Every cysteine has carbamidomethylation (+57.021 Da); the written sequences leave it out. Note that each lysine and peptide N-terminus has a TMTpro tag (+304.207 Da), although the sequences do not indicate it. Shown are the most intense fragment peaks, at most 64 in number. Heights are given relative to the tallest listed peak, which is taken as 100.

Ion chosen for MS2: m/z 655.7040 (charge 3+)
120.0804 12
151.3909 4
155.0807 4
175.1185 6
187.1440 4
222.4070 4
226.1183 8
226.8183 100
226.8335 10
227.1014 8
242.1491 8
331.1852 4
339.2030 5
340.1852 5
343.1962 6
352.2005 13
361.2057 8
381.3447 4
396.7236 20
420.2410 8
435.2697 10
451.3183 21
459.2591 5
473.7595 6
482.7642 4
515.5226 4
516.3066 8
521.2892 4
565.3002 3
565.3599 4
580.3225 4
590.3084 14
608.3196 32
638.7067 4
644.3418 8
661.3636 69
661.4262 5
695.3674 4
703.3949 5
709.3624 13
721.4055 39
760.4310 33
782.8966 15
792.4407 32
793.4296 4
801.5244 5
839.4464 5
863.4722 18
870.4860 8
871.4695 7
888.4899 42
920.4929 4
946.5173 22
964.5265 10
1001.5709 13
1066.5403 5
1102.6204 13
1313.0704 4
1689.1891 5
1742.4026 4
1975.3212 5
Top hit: DTSLAATIQVPELFR
Match confidence: 99%
Modified residues: only the fixed ones; Precursor error: -0.1 ppm; Explained intensity: 58%; Backbone bonds with an ion: 12 of 14; Measured neutral mass: 1964.090 Da
Peaks accounted for:
120.0804 12 imm. F
151.3909 4 none
155.0807 4 none
175.1185 6 y1
187.1440 4 none
222.4070 4 none
226.1183 8 none
226.8183 100 none
226.8335 10 none
227.1014 8 int. PE
242.1491 8 int. IQ
331.1852 4 y5²⁺
339.2030 5 none
340.1852 5 int. PEL
343.1962 6 int. TIQ
352.2005 13 none
361.2057 8 none
381.3447 4 none
396.7236 20 none
420.2410 8 b1
435.2697 10 y3
451.3183 21 none
459.2591 5 none
473.7595 6 none
482.7642 4 none
515.5226 4 none
516.3066 8 none
521.2892 4 b2
565.3002 3 none
565.3599 4 none
580.3225 4 a3
590.3084 14 b3-H2O
608.3196 32 b3
638.7067 4 none
644.3418 8 y5-NH3
661.3636 69 y5
661.4262 5 none
695.3674 4 none
703.3949 5 b4-H2O
709.3624 13 none
721.4055 39 b4
760.4310 33 y6
782.8966 15 none
792.4407 32 b5
793.4296 4 none
801.5244 5 none
839.4464 5 none
863.4722 18 b6
870.4860 8 y7-H2O
871.4695 7 y7-NH3
888.4899 42 y7
920.4929 4 none
946.5173 22 b7-H2O
964.5265 10 b7
1001.5709 13 y8
1066.5403 5 none
1102.6204 13 y9
1313.0704 4 none
1689.1891 5 none
1742.4026 4 none
1975.3212 5 none

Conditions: Proteins were subjected to digestion with trypsin. Spectra from Orbitrap Fusion Lumos.